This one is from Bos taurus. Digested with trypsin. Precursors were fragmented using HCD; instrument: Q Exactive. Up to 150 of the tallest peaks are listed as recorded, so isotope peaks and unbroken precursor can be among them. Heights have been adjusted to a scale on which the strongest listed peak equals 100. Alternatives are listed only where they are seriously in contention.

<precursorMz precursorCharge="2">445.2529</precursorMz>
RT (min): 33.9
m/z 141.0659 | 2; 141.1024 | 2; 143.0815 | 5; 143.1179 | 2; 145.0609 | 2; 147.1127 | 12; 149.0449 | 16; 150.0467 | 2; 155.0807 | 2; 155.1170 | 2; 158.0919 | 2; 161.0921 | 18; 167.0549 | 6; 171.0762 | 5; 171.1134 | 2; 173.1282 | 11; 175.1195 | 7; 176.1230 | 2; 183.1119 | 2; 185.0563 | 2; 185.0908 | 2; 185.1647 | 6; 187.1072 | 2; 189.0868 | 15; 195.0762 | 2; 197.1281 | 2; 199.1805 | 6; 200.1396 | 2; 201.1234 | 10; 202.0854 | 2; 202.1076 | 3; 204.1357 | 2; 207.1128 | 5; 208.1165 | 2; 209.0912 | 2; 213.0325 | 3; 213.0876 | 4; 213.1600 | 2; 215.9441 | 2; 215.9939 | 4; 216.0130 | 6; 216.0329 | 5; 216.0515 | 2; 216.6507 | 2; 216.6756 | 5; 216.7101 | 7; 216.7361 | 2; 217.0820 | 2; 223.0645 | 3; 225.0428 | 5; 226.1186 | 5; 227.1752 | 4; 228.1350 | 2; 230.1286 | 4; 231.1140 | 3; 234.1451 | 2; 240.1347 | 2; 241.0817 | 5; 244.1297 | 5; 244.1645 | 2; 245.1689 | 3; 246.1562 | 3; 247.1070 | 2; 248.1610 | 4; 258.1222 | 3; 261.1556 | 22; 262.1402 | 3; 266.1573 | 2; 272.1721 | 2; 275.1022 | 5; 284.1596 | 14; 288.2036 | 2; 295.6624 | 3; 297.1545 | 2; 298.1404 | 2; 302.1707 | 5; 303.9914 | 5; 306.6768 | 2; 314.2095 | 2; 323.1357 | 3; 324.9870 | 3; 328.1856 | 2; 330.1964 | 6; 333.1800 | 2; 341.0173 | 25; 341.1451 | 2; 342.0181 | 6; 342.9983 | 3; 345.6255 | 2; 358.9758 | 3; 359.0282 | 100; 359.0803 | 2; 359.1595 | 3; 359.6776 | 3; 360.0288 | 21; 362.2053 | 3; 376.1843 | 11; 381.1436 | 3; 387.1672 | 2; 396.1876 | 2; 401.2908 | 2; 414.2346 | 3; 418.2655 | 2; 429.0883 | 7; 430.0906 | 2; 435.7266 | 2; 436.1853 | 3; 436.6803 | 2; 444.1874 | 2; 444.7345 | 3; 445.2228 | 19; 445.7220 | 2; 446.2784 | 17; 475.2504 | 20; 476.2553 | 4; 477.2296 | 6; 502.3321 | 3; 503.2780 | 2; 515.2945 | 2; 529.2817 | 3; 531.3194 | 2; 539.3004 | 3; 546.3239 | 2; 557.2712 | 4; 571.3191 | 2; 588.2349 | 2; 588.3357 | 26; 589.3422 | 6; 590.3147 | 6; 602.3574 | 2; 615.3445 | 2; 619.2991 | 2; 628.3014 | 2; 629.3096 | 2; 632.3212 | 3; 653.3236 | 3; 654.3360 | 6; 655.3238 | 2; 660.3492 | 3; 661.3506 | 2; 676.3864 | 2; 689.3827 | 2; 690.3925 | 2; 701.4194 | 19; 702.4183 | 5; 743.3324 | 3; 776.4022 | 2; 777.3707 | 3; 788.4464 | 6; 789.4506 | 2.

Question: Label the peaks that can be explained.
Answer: 147.11 -> y1+ +K | 261.16 -> y2+ +N | 376.18 -> y3+ +D | 475.25 -> y4+ +V | 588.34 -> y5+ +L | 701.42 -> y6+ +L | 788.45 -> y7+ +S | 189.09 -> b2+ +TS | 302.17 -> b3+ +L | 244.13 -> y2-NH3+ | 359.16 -> y3-NH3+ | 171.08 -> b2-H2O+ | 284.16 -> b3-H2O+ | 161.09 -> a2+ | 314.21 -> SLL internal | 328.19 -> LVD internal | 476.26 -> y4+ iso1 | 589.34 -> y5+ iso1 | 702.42 -> y6+ iso1 | 789.45 -> y7+ iso1

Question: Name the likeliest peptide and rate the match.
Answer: TSLLVDNK (very strong)